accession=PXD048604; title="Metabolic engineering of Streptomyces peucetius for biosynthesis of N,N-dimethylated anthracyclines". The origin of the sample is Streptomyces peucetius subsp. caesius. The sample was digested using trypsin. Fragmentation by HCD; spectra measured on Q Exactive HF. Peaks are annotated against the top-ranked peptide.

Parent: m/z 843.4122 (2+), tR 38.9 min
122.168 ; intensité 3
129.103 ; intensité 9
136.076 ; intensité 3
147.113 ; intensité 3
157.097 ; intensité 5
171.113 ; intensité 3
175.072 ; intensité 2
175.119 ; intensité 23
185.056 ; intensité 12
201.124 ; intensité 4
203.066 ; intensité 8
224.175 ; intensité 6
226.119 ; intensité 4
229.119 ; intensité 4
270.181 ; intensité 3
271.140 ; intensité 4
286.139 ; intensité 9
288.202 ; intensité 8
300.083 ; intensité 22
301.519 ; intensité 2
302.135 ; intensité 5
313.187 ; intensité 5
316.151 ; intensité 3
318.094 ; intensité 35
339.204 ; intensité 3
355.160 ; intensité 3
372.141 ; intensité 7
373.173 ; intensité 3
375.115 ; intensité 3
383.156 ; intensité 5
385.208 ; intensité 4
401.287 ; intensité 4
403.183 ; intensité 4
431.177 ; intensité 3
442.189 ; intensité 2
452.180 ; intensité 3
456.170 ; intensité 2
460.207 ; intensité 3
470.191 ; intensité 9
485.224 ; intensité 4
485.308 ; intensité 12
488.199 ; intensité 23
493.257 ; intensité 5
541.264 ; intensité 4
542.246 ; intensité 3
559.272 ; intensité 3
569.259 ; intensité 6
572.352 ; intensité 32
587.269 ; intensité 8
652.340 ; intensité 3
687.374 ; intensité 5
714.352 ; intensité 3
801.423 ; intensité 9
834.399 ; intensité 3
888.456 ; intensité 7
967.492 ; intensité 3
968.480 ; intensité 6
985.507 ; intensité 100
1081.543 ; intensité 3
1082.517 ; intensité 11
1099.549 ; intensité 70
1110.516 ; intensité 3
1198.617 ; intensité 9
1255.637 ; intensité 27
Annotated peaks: 175.119 (y1 +R), 288.202 (y2 +I), 401.287 (y3 +I), 572.352 (y5 +GN), 687.374 (y6 +D), 801.423 (y7 +N), 888.456 (y8 +S), 985.507 (y9 +P), 493.257 (y9++), 1099.549 (y10 +N), 1198.617 (y11 +V), 1255.637 (y12 +G), 203.066 (b2 +DS), 318.094 (b3 +D), 431.177 (b4 +L), 488.199 (b5 +G), 587.269 (b6 +V), 967.492 (y9-H2O), 968.480 (y9-NH3), 1081.543 (y10-H2O), 1082.517 (y10-NH3), 185.056 (b2-H2O), 300.083 (b3-H2O), 470.191 (b5-H2O), 569.259 (b6-H2O), 175.072 (a2), 403.183 (a4), 460.207 (a5), 559.272 (a6), 834.399 (p-H2O++), 129.103 (int. GV-CO), 157.097 (int. GV), 171.113 (int. LG), 201.124 (int. DL-CO), 229.119 (int. DL), 270.181 (int. LGV), 271.140 (int. GVN), 286.139 (int. DLG), 316.151 (int. SDL), 373.173 (int. SDLG), 385.208 (int. DLGV)
Top candidate: DSDLGVNPSNDGNIIR [0.99]
Modified residues: none | Calculated monoisotopic mass: 1684.8016 Da | Intensity explained: 85% | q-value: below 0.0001 | Protein: Ribosome-recycling factor (frr, A0ABY6IET0) | Protein's organism: Streptomyces peucetius | Observed mass: 1684.810 Da | Residues whose order the peaks leave open: D1-S2, G12-N13